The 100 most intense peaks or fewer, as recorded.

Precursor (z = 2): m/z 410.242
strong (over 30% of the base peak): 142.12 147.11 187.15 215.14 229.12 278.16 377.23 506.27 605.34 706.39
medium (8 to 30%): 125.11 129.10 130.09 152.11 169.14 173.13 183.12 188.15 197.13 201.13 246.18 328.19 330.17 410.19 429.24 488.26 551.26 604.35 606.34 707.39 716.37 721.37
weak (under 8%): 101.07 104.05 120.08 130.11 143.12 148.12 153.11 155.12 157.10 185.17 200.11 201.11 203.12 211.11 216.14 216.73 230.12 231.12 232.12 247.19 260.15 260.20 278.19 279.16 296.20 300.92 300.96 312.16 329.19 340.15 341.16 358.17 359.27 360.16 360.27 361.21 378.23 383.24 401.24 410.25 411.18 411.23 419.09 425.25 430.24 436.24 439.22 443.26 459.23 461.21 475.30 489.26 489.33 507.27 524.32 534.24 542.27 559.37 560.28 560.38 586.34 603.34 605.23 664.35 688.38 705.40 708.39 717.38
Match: LTVEVMK - 99%
Modified residues: none | Molecular formula: C36H66N8O11S | Calculated monoisotopic mass: 818.4572 Da | Explained intensity: 74% | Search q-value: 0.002 | Measured neutral mass: 818.469 Da
Assignments: 104.05 imm(M), 129.10 y1-H2O, 130.09 y1-NH3, 130.11 y1-H2O iso1, 147.11 y1, 148.12 y1 iso1, 173.13 internal-TV-CO, 183.12 internal-TV-H2O, 187.15 a2, 188.15 a2 iso1, 197.13 b2-H2O, 201.13 internal-TV, 211.11 internal-VE-H2O, 215.14 b2, 216.14 b2 iso1, 229.12 internal-VE, 230.12 internal-VE iso1, 260.15 y2-H2O, 278.16 y2, 279.16 y2 iso1, 296.20 b3-H2O, 312.16 internal-TVE-H2O, 328.19 internal-VEV, 329.19 internal-VEV iso1, 330.17 internal-TVE, 360.16 internal-EVM, 377.23 y3, 378.23 y3 iso1, 425.25 b4-H2O, 429.24 internal-TVEV, 430.24 internal-TVEV iso1, 443.26 b4, 488.26 y4-H2O, 489.26 y4-H2O iso1, 506.27 y4, 507.27 y4 iso1, 524.32 b5-H2O, 605.34 y5, 606.34 y5 iso1, 688.38 y6-H2O, 706.39 y6, 707.39 y6 iso1, 708.39 y6 iso2

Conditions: The sample: material: bacterial cells; medium: meat simulation medium; time: exponential growth phase. Proteins were proteolysed with trypsin. Instrument and fragmentation method: Q Exactive HF-X, HCD.